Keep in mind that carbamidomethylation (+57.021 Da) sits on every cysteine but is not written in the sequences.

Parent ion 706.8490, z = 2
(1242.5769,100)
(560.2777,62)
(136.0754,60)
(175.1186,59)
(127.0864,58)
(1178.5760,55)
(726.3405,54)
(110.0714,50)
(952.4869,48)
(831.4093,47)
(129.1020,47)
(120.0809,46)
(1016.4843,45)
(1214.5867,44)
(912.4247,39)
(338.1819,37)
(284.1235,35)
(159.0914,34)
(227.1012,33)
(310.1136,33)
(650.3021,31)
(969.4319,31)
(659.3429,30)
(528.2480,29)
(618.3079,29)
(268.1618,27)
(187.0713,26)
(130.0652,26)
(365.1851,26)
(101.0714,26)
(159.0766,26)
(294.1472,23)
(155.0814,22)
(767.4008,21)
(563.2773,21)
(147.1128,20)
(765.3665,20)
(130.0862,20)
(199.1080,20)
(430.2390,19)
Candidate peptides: {"IGPEGQGFVYAM[Oxidation]K": "99%"}
Modified residues: oxidation on M12
Calculated monoisotopic mass: 1411.6806 Da
Intensity explained: 48%
Cleavages seen: 9 of 12
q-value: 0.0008
Order not shown by the fragments: G5-Q6, G7-V9
Ions assigned:
(1242.5769,100) [y11]
(560.2777,62) [n/a]
(136.0754,60) [immonium Y]
(175.1186,59) [n/a]
(127.0864,58) [n/a]
(1178.5760,55) [y11-CH4SO]
(726.3405,54) [n/a]
(110.0714,50) [n/a]
(952.4869,48) [y9-CH4SO]
(831.4093,47) [y7]
(129.1020,47) [y1-H2O]
(120.0809,46) [immonium F]
(1016.4843,45) [y9]
(1214.5867,44) [n/a]
(912.4247,39) [n/a]
(338.1819,37) [n/a]
(284.1235,35) [internal GPE]
(159.0914,34) [n/a]
(227.1012,33) [n/a]
(310.1136,33) [n/a]
(650.3021,31) [y12++]
(969.4319,31) [n/a]
(659.3429,30) [n/a]
(528.2480,29) [y4]
(618.3079,29) [y12-CH4SO++]
(268.1618,27) [b3]
(187.0713,26) [n/a]
(130.0652,26) [n/a]
(365.1851,26) [y3]
(101.0714,26) [immonium Q]
(159.0766,26) [n/a]
(294.1472,23) [y2]
(155.0814,22) [n/a]
(767.4008,21) [n/a]
(563.2773,21) [n/a]
(147.1128,20) [y1]
(765.3665,20) [n/a]
(130.0862,20) [y1-NH3]
(199.1080,20) [n/a]
(430.2390,19) [n/a]

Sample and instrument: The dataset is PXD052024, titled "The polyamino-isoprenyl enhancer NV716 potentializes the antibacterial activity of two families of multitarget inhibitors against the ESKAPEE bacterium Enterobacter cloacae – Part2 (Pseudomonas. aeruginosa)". Species: Pseudomonas aeruginosa BWHPSA046. Recorded for this sample: strain: PAO1; material: total cell lysate; extract: streptavidin enrichment of desthiobiotin-clicked proteins. The protease here was trypsin. What were the spectra measured on? Q Exactive Plus. Fragments with a clear isotope pattern were recalculated as singly charged ions.